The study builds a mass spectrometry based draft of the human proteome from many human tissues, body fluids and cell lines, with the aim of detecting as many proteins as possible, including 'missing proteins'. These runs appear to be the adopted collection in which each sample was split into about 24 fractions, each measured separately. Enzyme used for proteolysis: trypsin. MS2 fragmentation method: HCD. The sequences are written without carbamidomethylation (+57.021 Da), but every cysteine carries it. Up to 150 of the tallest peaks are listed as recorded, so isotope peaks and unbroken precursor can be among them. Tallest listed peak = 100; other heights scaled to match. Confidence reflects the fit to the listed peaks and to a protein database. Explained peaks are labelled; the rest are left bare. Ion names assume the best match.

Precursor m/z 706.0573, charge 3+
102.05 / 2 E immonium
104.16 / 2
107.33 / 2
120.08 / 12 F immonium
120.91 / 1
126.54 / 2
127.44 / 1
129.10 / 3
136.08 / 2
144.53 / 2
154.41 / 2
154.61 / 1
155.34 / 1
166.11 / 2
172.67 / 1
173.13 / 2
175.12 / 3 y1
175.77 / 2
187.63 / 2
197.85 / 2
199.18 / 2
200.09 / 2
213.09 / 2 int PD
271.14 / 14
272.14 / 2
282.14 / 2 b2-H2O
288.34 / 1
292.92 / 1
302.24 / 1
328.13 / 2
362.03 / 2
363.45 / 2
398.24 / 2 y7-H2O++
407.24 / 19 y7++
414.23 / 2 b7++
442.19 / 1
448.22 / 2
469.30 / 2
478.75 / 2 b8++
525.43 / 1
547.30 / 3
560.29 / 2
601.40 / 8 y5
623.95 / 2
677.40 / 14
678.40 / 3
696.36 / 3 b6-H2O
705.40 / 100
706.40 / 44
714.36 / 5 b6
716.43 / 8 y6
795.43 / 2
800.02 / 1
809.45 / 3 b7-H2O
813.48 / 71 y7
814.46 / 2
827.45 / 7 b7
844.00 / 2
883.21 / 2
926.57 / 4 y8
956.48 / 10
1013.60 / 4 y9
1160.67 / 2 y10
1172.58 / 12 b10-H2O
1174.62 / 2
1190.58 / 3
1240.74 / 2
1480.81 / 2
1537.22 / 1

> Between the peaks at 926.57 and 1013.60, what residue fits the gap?
The gap equals 87.03 and corresponds to serine (S), which has a residue mass of 87.03.

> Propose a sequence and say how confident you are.
- [Acetyl]-EKLDSVIEFSIPDSLLIR (prob. 0.99)

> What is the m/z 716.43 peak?
Assignment for m/z 716.43: y6, i.e. the last 6 residues (DSLLIR), charge 1+.

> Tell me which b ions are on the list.
b6, b7 and b8.